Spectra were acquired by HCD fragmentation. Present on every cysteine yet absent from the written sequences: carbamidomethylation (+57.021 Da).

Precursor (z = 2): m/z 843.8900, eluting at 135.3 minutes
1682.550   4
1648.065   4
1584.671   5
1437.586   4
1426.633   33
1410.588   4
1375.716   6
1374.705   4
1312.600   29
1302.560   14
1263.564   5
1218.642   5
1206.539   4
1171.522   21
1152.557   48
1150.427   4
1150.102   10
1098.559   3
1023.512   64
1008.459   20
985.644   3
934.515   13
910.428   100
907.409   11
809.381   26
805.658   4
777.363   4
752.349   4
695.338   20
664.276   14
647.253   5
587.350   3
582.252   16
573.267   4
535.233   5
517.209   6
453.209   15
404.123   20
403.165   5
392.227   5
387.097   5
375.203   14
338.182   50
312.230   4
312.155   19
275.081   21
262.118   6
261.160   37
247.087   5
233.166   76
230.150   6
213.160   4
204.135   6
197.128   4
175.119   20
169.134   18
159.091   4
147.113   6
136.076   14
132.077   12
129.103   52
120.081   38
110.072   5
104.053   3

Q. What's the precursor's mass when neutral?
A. Result 1685.765 Da; calc: (m/z − 1.00728) × 2.

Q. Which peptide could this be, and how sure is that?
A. LFNCEITNLEDYR (90%)

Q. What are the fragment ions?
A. y1 175.119; y2 338.182; y3 453.209; y4 582.252; y5 695.338; y6 809.381; y7 910.428; y8 1023.512; y9 1152.557; y11 1426.633; b2 261.160; b3 375.203; b4 535.233; b5 664.276; b6 777.363; b5-17 647.253; a2 233.166; internal NC-28 247.087; internal FN 262.118; internal NC 275.081; internal CEI 403.165; internal NCE 404.123; internal NCEI 517.209; imm F 120.081; imm Y 136.076

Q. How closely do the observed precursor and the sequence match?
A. We calculate m/z 843.8932, so the error is -3.8 ppm.

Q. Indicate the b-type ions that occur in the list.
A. b2, b3, b4, b5 and b6.